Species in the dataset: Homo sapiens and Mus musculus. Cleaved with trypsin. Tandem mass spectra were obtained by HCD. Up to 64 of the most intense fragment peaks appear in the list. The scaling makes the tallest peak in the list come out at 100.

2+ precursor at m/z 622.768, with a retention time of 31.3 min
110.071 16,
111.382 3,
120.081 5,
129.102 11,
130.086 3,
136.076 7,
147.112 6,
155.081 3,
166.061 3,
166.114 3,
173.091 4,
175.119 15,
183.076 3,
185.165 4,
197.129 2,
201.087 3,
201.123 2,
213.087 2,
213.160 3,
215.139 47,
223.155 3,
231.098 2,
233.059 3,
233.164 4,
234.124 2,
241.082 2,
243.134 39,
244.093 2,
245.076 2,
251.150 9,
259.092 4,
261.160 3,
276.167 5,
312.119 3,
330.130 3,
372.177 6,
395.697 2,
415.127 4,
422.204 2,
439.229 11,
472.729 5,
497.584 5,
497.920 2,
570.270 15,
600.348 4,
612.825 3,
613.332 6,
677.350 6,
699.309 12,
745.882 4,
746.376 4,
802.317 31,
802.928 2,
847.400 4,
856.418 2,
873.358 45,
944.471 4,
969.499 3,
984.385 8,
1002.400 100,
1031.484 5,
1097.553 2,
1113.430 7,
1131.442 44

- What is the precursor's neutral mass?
  1243.521 Da. Working: subtract the proton mass 1.00728 from the m/z, then multiply by 2.

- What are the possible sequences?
  IEEACEMYTR (confidence 99%)

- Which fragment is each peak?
  - imm(Y), 136.076
- int EA-CO, 173.091
- y1, 175.119
- int EA-H2O, 183.076
- int EA, 201.087
- a2, 215.139
- int EE-CO, 231.098
- int CE, 233.059
- int EE-H2O, 241.082
- b2, 243.134
- int EE, 259.092
- y2, 276.167
- int EEA-H2O, 312.119
- int EEA, 330.130
- b3, 372.177
- y3-NH3, 422.204
- y3, 439.229
- y4, 570.270
- y5, 699.309
- y6, 802.317
- y7, 873.358
- y8-H2O, 984.385
- y8, 1002.400
- y9-H2O, 1113.430
- y9, 1131.442

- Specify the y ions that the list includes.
  y1, y2, y3, y4, y5, y6, y7, y8 and y9.

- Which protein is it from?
  Beta-soluble NSF attachment protein (NAPB, Q9H115, Homo sapiens), residues 38 to 47; number of other genes with the same peptide: 1.

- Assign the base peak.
  That peak, m/z 1002.400, is y8: the last 8 residues (EACEMYTR), charge 1+.

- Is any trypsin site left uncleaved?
  It has none.